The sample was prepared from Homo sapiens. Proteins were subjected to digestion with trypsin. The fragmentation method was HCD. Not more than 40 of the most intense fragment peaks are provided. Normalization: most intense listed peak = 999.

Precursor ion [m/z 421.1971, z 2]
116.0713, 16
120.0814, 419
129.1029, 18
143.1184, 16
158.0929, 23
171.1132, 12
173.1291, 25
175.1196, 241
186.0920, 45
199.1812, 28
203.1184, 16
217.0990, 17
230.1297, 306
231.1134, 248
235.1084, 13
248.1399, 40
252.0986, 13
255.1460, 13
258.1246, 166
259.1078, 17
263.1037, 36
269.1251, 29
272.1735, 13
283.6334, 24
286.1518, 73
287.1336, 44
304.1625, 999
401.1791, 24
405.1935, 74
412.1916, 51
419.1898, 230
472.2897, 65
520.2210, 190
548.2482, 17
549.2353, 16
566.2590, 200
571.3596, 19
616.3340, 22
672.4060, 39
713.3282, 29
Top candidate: QFFDER (confidence 99%)
Modifications: none
Calculated monoisotopic mass: 840.3766 Da
Precursor error: +3.6 ppm
Explained intensity: 75%
Backbone bonds with an ion: 5 of 5
Neutral mass: 840.380 Da
Peak annotations: y2+ 304.16, Imm-F 120.08, y1+ 175.12, y3+ 419.19, y4+ 566.26, b4-H2O+ 520.22, b2-H2O+ 258.12, b3-H2O+ 405.19, y2-H2O+ 286.15, parent-H2O++ 412.19, y2-NH3+ 287.13, a2+ 248.14, internal FD 263.10, y5+ 713.33, y3-H2O+ 401.18, y4++ 283.63, y1-NH3+ 158.09, y4-H2O+ 548.25, b2-NH3+ 259.11, y4-NH3+ 549.24, internal FD-CO 235.11